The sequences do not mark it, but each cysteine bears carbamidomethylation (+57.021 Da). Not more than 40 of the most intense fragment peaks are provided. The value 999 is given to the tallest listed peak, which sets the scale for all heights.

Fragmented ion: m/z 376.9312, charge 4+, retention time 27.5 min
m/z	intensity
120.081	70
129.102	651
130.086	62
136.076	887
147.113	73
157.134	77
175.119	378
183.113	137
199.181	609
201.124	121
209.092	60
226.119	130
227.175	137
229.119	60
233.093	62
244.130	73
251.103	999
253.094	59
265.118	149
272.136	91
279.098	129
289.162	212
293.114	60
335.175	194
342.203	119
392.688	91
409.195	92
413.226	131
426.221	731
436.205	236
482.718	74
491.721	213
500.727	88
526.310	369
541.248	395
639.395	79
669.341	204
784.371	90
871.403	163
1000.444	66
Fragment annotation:
* 251.103 = internal DY-CO
* 136.076 = imm Y
* 426.221 = y3
* 199.181 = a2
* 541.248 = y4
* 175.119 = y1
* 436.205 = y7 2+
* 491.721 = y8-H2O 2+
* 289.162 = y2
* 669.341 = y5
* 335.175 = y5 2+
* 871.403 = y7
* 265.118 = internal YE-CO
* 227.175 = b2
* 279.098 = internal DY
* 201.124 = internal LD-CO
* 342.203 = b3
* 409.195 = y3-NH3
* 272.136 = y2-NH3
* 392.688 = y6 2+
* 784.371 = y6
* 500.727 = y8 2+
* 244.130 = internal DK
* 1000.444 = y8
* 293.114 = internal YE
* 229.119 = internal LD
* 253.094 = internal DH
Putative peptide: LLDYESDKDHNR (prob. 99%)
Formula: C63H97N19O24
Monoisotopic mass: 1503.6954 Da
Mass error: +0.2 ppm
Bond coverage: 10 of 11
From protein: glutamate formimidoyltransferase (TDE_0296, Q73QZ7)
Protein's organism: Treponema denticola

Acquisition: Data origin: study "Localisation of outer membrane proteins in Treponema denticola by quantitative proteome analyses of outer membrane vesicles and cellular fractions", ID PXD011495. Species: Treponema denticola ATCC 35405. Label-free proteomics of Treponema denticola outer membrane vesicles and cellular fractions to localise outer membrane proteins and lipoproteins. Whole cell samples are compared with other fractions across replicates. Conditions of this sample: strain: ATCC 35405. Digestion protease: trypsin. Data acquired on Q Exactive.